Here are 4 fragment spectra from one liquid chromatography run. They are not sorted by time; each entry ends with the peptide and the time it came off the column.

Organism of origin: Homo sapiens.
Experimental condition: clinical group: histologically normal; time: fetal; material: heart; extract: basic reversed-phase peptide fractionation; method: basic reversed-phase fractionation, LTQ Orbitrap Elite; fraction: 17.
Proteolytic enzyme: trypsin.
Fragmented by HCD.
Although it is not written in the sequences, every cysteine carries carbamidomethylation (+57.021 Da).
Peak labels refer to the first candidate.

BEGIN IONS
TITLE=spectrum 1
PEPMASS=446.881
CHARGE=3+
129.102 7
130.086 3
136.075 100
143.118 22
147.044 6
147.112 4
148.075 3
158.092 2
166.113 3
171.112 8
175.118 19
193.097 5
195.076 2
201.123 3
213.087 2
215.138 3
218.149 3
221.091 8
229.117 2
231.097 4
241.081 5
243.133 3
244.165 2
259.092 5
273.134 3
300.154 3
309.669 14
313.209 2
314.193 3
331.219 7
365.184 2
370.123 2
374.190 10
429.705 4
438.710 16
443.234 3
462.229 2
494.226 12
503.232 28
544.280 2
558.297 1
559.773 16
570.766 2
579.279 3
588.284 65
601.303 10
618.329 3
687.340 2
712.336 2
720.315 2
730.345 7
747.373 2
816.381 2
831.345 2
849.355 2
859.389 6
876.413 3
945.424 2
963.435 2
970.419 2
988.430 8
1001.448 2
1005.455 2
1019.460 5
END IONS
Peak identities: [(175.118, "y(1) +R"), (331.219, "y(2) +R"), (166.113, "y(2)++"), (618.329, "y(5) +GTE"), (309.669, "y(5)++"), (747.373, "y(6) +E"), (374.190, "y(6)++"), (876.413, "y(7) +E"), (438.710, "y(7)++"), (1005.455, "y(8) +E"), (503.232, "y(8)++"), (559.773, "y(9)++ +I"), (588.284, "y(10)++ +G"), (221.091, "b(2) +YG"), (158.092, "y(1)-NH3"), (313.209, "y(2)-H2O"), (314.193, "y(2)-NH3"), (443.234, "y(3)-NH3"), (544.280, "y(4)-NH3"), (601.303, "y(5)-NH3"), (730.345, "y(6)-NH3"), (365.184, "y(6)-H2O++"), (859.389, "y(7)-NH3"), (429.705, "y(7)-H2O++"), (988.430, "y(8)-NH3"), (494.226, "y(8)-H2O++"), (579.279, "y(10)-H2O++"), (193.097, "a(2)"), (143.118, "int GI-CO"), (171.112, "int GI"), (213.087, "int TE-H2O"), (215.138, "int IE-CO"), (231.097, "int TE"), (241.081, "int EE-H2O"), (243.133, "int IE"), (259.092, "int EE"), (300.154, "int GIE"), (136.075, "Y immonium")]
Proposed sequence: YGIEEEGTERR - confident, 99%
RT: 19.8 min

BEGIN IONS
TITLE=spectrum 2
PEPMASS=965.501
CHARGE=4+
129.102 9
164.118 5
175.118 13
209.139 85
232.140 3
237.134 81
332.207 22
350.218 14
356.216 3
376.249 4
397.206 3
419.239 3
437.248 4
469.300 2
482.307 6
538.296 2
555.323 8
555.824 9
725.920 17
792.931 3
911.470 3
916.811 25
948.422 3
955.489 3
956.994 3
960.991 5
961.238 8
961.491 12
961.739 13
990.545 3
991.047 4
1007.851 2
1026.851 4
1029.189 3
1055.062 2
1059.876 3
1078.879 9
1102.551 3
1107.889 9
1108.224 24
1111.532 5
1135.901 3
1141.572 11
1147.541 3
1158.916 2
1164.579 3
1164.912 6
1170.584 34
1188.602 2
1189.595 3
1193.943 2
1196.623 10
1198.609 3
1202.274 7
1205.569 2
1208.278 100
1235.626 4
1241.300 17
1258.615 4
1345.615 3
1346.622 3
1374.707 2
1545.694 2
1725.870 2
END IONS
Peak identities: [(175.118, "y(1) +R"), (482.307, "y(4) +PPI"), (376.249, "y(6)++ +RL"), (555.323, "y(10)++"), (725.920, "y(13)++ +VLE"), (990.545, "y(18)++"), (1055.062, "y(19)++ +E"), (1196.623, "y(22)++ +PGE"), (1374.707, "y(25)++ +ARE"), (916.811, "y(25)+++"), (1026.851, "y(28)+++ +QSD"), (1059.876, "y(29)+++ +V"), (1078.879, "y(30)+++ +G"), (1107.889, "y(31)+++ +S"), (1141.572, "y(32)+++ +T"), (1170.584, "y(33)+++ +S"), (1208.278, "y(34)+++ +L"), (1241.300, "y(35)+++ +V"), (237.134, "b(2) +HV"), (350.218, "b(3) +L"), (437.248, "b(4) +S"), (538.296, "b(5) +T"), (1111.532, "b(11)"), (1147.541, "b(22)++"), (332.207, "b(3)-H2O"), (419.239, "b(4)-H2O"), (209.139, "a(2)"), (960.991, "parent-H2O++++"), (961.238, "parent-NH3++++"), (555.824, "y(10)++ M+1"), (961.491, "parent-NH3++++ M+1"), (961.739, "parent-NH3++++ M+2"), (991.047, "y(18)++ M+1"), (1108.224, "y(31)+++ M+1")]
Proposed sequence: HVLSTSGVQSDAREPGEESQKADVLEGTAERLPPIR - confident, 99%
RT: 37.3 min

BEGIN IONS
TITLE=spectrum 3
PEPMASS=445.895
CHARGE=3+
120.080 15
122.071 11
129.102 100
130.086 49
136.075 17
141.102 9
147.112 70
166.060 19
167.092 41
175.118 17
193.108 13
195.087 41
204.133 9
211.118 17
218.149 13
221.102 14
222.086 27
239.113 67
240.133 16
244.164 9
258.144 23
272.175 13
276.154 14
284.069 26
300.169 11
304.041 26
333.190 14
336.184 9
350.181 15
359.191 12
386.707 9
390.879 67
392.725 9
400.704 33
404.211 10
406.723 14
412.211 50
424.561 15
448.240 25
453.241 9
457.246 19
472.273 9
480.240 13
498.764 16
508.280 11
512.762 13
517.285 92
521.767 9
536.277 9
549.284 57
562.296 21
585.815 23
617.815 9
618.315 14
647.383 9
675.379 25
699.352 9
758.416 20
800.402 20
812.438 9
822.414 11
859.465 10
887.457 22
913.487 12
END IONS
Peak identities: [(147.112, "y(1) +K"), (276.154, "y(2) +E"), (536.277, "y(4) +LM[Oxidation]"), (549.284, "y(8)++"), (617.815, "y(9)++ +H"), (412.211, "y(9)+++"), (239.113, "b(2) +TH"), (336.184, "b(5)++ +YRL"), (800.402, "b(6) +E"), (400.704, "b(6)++"), (913.487, "b(7) +L"), (457.246, "b(7)++"), (129.102, "y(1)-H2O"), (130.086, "y(1)-NH3"), (258.144, "y(2)-H2O"), (359.191, "y(3)-CH4SO"), (472.273, "y(4)-CH4SO"), (517.285, "y(8)-CH4SO++"), (585.815, "y(9)-CH4SO++"), (221.102, "b(2)-H2O"), (448.240, "b(7)-H2O++"), (211.118, "a(2)"), (424.561, "parent-CH4SO+++"), (562.296, "int YRLE"), (136.075, "Y immonium"), (618.315, "y(9)++ M+1")]
Proposed sequence: THYRLELM[Oxidation]EK - confident, 99%
RT: 23.6 min

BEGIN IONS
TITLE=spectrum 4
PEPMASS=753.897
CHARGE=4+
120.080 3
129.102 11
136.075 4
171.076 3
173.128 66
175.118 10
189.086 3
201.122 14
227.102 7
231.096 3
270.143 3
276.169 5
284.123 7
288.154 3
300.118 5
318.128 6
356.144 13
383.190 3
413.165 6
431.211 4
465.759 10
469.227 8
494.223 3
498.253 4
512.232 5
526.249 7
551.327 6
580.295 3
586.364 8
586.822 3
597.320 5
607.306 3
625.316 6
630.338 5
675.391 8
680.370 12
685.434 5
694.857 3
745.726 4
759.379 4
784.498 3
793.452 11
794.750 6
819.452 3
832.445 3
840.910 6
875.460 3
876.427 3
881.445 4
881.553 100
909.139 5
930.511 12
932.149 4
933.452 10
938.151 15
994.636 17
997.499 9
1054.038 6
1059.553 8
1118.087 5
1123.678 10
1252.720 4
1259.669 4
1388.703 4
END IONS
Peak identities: [(175.118, "y(1) +R"), (551.327, "y(4) +TFK"), (276.169, "y(4)++"), (680.370, "y(5) +E"), (793.452, "y(6) +L"), (930.511, "y(7) +H"), (465.759, "y(7)++"), (1059.553, "y(8) +E"), (586.822, "y(9)++ +L"), (1259.669, "y(10) +S"), (630.338, "y(10)++"), (1388.703, "y(11) +E"), (694.857, "y(11)++"), (759.379, "y(12)++ +E"), (840.910, "y(13)++ +Y"), (876.427, "y(14)++ +A"), (933.452, "y(15)++ +N"), (997.499, "y(16)++ +K"), (1054.038, "y(17)++ +L"), (1118.087, "y(18)++ +K"), (745.726, "y(18)+++"), (794.750, "y(19)+++ +F"), (832.445, "y(20)+++ +L"), (875.460, "y(21)+++ +E"), (909.139, "y(22)+++ +T"), (938.151, "y(23)+++ +S"), (201.122, "b(2) +SL"), (288.154, "b(3) +S"), (270.143, "b(3)-H2O"), (173.128, "a(2)"), (171.076, "int ST-H2O"), (189.086, "int ST"), (231.096, "int TE"), (300.118, "int STE-H2O"), (318.128, "int STE"), (431.211, "int LSTE"), (120.080, "F immonium"), (136.075, "Y immonium")]
Proposed sequence: SLSTELFKLKNAYEESLEHLETFKR - confident, 99%
RT: 59.9 min